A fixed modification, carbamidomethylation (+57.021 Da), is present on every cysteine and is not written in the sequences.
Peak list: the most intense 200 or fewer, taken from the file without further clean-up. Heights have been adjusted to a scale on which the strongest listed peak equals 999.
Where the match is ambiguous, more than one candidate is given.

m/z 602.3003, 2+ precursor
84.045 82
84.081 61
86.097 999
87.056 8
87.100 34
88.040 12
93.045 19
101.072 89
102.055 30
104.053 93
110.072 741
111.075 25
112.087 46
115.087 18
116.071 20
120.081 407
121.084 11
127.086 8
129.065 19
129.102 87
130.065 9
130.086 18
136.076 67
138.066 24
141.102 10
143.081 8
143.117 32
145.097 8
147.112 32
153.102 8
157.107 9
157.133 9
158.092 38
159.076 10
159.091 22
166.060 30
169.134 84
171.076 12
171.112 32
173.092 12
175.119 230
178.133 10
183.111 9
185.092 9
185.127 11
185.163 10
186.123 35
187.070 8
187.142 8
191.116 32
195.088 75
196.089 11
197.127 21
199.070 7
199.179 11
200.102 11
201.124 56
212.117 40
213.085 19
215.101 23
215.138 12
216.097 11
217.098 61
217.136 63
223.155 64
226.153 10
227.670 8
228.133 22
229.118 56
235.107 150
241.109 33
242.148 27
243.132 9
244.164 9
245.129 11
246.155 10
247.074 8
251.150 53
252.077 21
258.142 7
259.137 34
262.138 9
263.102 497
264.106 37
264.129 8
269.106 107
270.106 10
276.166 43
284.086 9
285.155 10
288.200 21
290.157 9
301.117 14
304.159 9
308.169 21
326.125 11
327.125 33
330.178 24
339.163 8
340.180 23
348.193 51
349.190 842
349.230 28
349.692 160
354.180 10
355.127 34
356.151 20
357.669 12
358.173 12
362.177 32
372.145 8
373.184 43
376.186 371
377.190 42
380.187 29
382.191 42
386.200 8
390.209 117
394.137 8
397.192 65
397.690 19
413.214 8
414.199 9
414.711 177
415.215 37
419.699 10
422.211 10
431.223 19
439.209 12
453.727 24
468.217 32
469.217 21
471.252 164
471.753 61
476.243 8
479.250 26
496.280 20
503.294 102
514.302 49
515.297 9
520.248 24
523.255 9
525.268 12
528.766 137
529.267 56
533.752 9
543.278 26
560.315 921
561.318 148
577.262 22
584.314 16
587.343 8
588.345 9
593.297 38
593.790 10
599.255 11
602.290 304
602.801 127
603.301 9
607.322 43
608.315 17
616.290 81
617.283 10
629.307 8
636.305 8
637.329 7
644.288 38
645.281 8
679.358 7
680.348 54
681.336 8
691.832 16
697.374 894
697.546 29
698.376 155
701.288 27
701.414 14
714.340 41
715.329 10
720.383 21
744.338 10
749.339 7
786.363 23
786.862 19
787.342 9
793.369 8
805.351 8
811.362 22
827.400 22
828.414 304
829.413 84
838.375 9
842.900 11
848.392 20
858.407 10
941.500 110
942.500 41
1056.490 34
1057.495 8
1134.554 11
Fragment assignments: 175.119: y1 +R, 276.166: y2 +T, 390.209: y3 +N, 503.294: y4 +I, 560.315: y5 +G, 697.374: y6 +H, 349.190: y6++, 828.414: y7 +M, 414.711: y7++, 941.500: y8 +L, 471.252: y8++, 528.766: y9++ +D, 263.102: b2 +FD, 376.186: b3 +L, 644.288: b5 +MH, 157.107: y1-H2O, 158.092: y1-NH3, 259.137: y2-NH3, 373.184: y3-NH3, 679.358: y6-H2O, 680.348: y6-NH3, 520.248: y9-NH3++, 235.107: a2, 348.193: a3, 616.290: a5, 593.297: parent-H2O++, 593.790: parent-NH3++, 143.117: int GI-CO, 171.112: int GI, 195.088: int HG, 201.124: int DL-CO, 216.097: int NT, 217.136: int LM-CO, 228.133: int IN, 229.118: int DL, 245.129: int LM, 269.106: int MH, 285.155: int GIN, 308.169: int HGI, 326.125: int MHG, 382.191: int LMH, 386.200: int GINT, 439.209: int LMHG, 86.097: imm L/I, 87.056: imm N, 88.040: imm D, 104.053: imm M, 110.072: imm H, 112.087: imm R-NH3, 120.081: imm F, 87.100: imm L/I isotope, 111.075: imm H isotope, 121.084: imm F isotope, 196.089: int HG isotope, 264.106: b2 isotope, 349.692: y6++ isotope, 377.190: b3 isotope, 415.215: y7++ isotope, 471.753: y8++ isotope, 529.267: y9++ isotope, 561.318: y5 isotope, 698.376: y6 isotope, 829.413: y7 isotope, 942.500: y8 isotope
Leading candidate: FDLMHGINTR
ID confidence: near certain
Mass error: -0.5 ppm; Share of listed intensity explained: 75%; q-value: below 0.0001; Precursor neutral mass: 1202.586 Da; Order not shown by the fragments: none

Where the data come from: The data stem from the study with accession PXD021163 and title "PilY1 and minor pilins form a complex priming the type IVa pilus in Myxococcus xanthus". Sampled organism(s): Myxococcus xanthus DK 1622. Experimental condition: strain: DK1622 derivative. Digestion: trypsin. Measurements were performed with Q Exactive as the instrument.